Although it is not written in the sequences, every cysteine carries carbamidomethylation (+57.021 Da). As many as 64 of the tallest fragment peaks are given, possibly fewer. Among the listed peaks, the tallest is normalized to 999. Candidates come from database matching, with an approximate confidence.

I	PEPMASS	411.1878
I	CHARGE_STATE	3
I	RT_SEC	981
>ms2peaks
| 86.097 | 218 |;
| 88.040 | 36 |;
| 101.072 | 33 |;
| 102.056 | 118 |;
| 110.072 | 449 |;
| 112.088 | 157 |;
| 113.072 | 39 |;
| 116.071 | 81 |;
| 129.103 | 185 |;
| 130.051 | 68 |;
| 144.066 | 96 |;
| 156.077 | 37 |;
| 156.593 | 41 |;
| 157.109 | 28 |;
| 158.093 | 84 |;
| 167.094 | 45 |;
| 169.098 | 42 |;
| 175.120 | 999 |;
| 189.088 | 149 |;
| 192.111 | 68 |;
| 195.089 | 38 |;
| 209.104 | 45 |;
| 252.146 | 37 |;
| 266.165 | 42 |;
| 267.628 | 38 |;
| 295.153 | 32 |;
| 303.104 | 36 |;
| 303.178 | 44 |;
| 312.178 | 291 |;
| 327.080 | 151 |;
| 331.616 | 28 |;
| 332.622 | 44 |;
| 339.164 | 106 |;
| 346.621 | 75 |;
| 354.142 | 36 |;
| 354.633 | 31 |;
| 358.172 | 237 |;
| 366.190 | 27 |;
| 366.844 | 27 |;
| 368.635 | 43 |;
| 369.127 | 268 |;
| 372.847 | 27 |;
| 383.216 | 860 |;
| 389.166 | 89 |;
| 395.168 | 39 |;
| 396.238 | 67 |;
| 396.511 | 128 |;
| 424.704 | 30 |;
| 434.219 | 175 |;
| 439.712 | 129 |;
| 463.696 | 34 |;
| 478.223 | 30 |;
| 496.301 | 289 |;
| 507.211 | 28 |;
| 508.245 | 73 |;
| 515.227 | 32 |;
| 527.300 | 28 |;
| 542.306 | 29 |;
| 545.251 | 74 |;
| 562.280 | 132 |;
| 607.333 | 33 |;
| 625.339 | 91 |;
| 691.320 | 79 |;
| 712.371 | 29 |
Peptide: unassigned

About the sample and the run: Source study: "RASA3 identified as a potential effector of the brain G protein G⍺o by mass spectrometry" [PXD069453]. The sample is from Mus musculus. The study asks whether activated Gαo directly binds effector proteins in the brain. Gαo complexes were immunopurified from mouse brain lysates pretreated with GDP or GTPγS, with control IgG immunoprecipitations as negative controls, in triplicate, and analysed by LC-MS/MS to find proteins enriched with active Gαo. The sample: material: whole brain lysate immunoprecipitate; treatment: anti-Gαo IP, GTPγS; dose: 100 µM nucleotide; extract: gel plug in-gel tryptic digest. Cleaved with trypsin. The instrument used was Q Exactive Plus.